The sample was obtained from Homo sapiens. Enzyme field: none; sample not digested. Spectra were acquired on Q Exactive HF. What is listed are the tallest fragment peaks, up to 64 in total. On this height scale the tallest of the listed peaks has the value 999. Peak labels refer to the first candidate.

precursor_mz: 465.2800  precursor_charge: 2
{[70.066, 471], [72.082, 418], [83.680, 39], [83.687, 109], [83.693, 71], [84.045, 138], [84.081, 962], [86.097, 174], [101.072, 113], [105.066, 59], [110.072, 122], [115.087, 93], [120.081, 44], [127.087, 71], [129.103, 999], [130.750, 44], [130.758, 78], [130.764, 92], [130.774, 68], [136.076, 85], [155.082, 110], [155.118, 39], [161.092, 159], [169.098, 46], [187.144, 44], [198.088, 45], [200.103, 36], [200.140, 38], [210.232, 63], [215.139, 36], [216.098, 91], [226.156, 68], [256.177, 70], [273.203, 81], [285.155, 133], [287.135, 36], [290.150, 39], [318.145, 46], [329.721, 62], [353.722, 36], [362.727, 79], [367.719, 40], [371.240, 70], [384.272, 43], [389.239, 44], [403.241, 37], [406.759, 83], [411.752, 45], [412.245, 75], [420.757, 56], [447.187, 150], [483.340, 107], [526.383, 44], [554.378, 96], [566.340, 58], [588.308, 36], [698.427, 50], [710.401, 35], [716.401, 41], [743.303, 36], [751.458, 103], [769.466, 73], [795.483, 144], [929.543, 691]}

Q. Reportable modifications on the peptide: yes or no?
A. None.

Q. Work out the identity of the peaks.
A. 161.092 y2 +AA | 256.177 b2 +RV | 384.272 b3 +K | 483.340 b4 +V | 698.427 b6 +SQ | 769.466 b7 +A | 420.757 b8(2+) +A | 751.458 b7-18 | 411.752 b8-18(2+) | 412.245 b8-17(2+) | 72.082 Imm-V | 84.045 Imm-Q-17 | 84.081 Imm-K-17 | 101.072 Imm-Q

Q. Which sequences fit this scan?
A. RVKVSQAAA, 0.99

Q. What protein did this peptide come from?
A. Guanine nucleotide-binding protein G(I)/G(S)/G(O) subunit gamma-4 (GNG4, P50150), residues 31 to 39; the same sequence is also encoded elsewhere (other genes: 1).

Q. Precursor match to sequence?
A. Computed m/z 465.2800, giving 0.0 ppm error.